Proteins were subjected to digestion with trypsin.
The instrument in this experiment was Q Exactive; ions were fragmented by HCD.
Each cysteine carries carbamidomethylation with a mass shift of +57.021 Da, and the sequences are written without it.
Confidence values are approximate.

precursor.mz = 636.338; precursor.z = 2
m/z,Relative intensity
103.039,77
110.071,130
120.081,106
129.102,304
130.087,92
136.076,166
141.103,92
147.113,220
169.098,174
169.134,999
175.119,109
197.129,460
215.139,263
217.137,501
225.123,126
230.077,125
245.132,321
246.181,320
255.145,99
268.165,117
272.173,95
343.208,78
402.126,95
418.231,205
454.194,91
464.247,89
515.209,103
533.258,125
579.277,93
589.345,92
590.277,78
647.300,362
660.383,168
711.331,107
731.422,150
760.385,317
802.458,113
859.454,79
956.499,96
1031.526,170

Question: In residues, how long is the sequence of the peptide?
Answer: 13 residues in total.

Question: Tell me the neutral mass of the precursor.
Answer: Neutral mass = 2 × (m/z − 1.00728) = 1270.661 Da.

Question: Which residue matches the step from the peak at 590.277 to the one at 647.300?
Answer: It works out to 57.023, which fits glycine (G) (residue mass 57.021).

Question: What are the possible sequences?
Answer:
1. LMAPVLGGN(deam)GDVK (near certain, 99%)

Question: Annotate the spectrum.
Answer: 129.102 y1-18, 130.087 y1-17, 147.113 y1, 217.137 a2, 230.077 int. GGN(deam), 245.132 b2, 246.181 y2, 268.165 int. APV, 418.231 y4, 533.258 y5, 590.277 y6, 647.300 y7, 760.385 y8, 859.454 y9, 956.499 y10

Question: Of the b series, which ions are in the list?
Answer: b2.

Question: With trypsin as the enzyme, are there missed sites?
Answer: Zero.

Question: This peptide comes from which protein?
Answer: Cullin-associated NEDD8-dissociated protein 1 (Cand1, Q9VKY2), residues 778 to 790.

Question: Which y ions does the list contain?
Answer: y1, y2, y4, y5, y6, y7, y8, y9 and y10.